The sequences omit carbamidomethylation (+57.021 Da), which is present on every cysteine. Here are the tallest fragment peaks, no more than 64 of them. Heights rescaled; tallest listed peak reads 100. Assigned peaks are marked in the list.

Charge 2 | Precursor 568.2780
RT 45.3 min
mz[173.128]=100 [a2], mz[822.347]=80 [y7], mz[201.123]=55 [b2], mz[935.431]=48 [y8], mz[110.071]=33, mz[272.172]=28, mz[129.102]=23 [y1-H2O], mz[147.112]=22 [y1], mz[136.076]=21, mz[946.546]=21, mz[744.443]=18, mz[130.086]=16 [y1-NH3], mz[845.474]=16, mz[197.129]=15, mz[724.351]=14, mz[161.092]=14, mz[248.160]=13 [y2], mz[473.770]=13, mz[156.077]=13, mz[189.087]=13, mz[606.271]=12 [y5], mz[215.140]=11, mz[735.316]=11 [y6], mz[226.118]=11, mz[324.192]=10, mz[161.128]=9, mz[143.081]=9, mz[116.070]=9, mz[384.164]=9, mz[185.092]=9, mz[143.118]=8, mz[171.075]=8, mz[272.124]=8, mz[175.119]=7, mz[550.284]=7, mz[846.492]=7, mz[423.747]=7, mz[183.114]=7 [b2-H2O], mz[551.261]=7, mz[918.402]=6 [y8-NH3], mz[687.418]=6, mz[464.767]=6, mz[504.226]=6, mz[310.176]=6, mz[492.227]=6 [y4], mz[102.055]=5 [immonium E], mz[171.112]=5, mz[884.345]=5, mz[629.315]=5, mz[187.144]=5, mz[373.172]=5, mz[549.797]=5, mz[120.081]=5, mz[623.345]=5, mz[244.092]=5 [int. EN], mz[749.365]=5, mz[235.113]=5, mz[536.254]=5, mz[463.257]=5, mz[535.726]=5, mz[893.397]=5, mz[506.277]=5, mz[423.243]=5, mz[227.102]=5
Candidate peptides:
1. SLISENEDTK, 99%
Monoisotopic mass: 1134.5404 Da; Intensity explained: 47%; Backbone bonds with an ion: 7 of 9; Precursor neutral mass: 1134.541 Da

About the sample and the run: Cleaved with trypsin. Fragmentation type: HCD.